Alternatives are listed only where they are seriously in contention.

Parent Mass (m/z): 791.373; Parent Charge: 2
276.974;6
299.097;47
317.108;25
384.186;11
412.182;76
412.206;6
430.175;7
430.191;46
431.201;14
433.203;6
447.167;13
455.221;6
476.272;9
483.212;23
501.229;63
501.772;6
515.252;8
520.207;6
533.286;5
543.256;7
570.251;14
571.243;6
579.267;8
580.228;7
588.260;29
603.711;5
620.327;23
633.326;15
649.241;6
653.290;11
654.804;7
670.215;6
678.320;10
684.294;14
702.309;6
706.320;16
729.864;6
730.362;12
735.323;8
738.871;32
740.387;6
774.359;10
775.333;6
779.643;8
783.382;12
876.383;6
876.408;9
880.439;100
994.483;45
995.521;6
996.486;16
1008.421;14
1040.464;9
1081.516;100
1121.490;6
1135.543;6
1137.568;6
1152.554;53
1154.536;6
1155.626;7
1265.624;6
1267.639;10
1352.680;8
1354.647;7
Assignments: 476.272 y4, 533.286 y5, 620.327 y6, 783.382 y7, 880.439 y8, 994.483 y9, 1081.516 y10, 1152.554 y11, 1265.624 y12, 633.326 y12++, 1352.680 y13, 317.108 b3, 430.191 b4, 501.229 b5, 588.260 b6, 702.309 b7, 1135.543 y11-NH3, 299.097 b3-H2O, 412.182 b4-H2O, 483.212 b5-H2O, 570.251 b6-H2O, 684.294 b7-H2O, 520.207 PYSGD internal
Top candidate: (+57.02)-DGSLASNPYSGDLTK (prob. 70%)

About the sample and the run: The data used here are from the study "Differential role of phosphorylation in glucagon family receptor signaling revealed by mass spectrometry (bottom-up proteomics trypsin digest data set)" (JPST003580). organism=Homo sapiens. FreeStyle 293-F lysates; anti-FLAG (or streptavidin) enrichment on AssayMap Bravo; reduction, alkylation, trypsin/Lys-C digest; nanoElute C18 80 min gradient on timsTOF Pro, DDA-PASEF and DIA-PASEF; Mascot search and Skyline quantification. Experimental condition: strain: FreeStyle 293-F; material: cells; treatment: biotinylated GCGR agonist; dose: 1 µM; time: 10 min. Proteins were cut into peptides with trypsin.